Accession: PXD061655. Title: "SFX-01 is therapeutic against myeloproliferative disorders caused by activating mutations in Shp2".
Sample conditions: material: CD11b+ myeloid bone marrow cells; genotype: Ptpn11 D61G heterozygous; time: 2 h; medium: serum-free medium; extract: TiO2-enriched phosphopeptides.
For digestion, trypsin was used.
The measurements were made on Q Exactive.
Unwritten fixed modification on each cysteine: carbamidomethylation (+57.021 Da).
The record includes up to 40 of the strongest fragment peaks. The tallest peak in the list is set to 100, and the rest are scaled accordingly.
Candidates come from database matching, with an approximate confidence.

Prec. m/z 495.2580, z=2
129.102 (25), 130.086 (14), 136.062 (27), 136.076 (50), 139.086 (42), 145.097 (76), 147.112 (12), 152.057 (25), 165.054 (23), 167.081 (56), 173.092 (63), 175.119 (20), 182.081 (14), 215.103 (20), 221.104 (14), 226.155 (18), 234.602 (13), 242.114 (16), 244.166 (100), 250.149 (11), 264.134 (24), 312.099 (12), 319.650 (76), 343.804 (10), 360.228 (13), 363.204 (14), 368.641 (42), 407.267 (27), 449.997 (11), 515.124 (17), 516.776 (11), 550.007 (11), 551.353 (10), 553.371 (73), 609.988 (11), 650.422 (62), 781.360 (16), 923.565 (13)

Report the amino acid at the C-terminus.
Lysine, K.

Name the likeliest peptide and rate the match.
* TAS(+79.97)PPVLPK | 0.99

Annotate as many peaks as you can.
- y1, 147.112
- y2, 244.166
- y5, 553.371
- y6, 650.422
- b2, 173.092
- y1-18, 129.102
- y1-17, 130.086
- y2-18, 226.155
- y7-98^2, 360.228
- b3-98, 242.114
- a2, 145.097
- a3, 312.099
- internal PPVL, 407.267